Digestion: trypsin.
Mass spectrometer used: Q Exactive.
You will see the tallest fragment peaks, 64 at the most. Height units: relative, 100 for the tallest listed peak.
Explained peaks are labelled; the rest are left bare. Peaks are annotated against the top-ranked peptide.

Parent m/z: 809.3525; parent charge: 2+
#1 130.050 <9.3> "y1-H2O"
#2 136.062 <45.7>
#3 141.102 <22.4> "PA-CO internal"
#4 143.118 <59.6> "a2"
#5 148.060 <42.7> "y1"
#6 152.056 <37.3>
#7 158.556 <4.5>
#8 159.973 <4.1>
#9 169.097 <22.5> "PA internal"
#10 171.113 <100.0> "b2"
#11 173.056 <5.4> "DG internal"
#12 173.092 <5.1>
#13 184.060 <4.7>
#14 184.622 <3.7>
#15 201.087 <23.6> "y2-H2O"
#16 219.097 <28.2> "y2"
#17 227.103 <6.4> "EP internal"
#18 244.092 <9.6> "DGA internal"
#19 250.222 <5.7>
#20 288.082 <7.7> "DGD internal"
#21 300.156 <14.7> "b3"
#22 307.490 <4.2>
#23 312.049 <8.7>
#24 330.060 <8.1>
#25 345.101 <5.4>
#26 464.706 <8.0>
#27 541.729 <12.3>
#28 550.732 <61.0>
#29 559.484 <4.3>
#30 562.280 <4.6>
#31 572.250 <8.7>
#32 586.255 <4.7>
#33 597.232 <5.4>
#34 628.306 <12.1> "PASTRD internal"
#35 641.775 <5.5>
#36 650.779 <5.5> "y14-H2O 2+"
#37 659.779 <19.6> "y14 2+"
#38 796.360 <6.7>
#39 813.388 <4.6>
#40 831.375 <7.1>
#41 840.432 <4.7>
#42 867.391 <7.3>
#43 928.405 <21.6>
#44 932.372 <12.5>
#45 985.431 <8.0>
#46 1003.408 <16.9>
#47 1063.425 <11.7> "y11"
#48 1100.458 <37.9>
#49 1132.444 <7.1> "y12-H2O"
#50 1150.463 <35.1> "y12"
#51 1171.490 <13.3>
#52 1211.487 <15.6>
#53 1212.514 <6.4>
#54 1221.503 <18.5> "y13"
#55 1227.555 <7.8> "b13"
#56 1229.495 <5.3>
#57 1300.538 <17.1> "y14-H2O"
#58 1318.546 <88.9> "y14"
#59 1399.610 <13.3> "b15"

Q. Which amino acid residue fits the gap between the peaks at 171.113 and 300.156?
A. With a residue mass of 129.043, glutamate (E) matches the gap of 129.043.

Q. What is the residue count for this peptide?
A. A total of 17 residues.

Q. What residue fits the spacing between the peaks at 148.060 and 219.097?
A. Between the peaks lies a gap of 71.037, matching alanine (A), for which the residue mass is 71.037.

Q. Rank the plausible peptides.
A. VAEPASTRDGAGDGDAE (confident)

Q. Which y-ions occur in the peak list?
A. y1, y2, y11, y12, y13 and y14.